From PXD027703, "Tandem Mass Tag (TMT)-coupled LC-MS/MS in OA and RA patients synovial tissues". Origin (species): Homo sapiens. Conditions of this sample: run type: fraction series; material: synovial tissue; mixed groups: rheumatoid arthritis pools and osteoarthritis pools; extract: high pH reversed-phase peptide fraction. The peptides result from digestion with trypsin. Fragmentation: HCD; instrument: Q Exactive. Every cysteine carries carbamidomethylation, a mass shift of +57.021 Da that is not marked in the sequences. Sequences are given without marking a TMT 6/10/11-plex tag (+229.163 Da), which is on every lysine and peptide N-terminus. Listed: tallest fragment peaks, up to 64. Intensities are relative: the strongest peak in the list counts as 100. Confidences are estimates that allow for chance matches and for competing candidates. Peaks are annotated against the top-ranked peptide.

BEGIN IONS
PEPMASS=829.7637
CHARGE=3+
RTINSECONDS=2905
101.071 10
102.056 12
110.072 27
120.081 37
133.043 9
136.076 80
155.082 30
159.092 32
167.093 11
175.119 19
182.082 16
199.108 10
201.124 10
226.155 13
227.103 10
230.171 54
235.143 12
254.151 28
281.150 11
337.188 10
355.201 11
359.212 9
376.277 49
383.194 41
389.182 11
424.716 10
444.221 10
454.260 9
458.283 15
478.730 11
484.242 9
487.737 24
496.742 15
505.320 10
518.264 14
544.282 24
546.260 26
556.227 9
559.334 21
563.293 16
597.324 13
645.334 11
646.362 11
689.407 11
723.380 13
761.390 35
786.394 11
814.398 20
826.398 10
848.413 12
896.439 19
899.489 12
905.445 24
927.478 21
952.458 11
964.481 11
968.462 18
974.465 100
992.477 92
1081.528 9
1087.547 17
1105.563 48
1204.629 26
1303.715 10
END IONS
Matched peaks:
  182.082 y(1)
  281.150 y(2)
  826.398 y(7)
  359.212 b(1)
  458.283 b(2)
  559.334 b(3)
  646.362 b(4)
  761.390 b(5)
  905.445 b(7)
  992.477 b(8)
  1105.563 b(9)
  1204.629 b(10)
  974.465 b(8)-H2O
  1087.547 b(9)-H2O
  964.481 a(8)
  155.082 internal PG
  199.108 internal TP
  201.124 internal VT
  254.151 internal PGV
  355.201 internal TPGV
  383.194 internal PGVE
  546.260 internal PGVEY
  102.056 imm(E)
  136.076 imm(Y)
  230.171 tag ion
Ranking:
1. EVTSDSGSIVVSGLTPGVEYVY (prob. 0.99)
Formula: C108[13C]4H176N23[15N]O39
Theoretical neutral mass: 2486.2631 Da
Error: +2.5 ppm
Intensity explained: 55%
Bonds covered: 12 of 21
Observed mass: 2486.269 Da
Order taken from the database: S6-G7, V11-T15, P16-Y20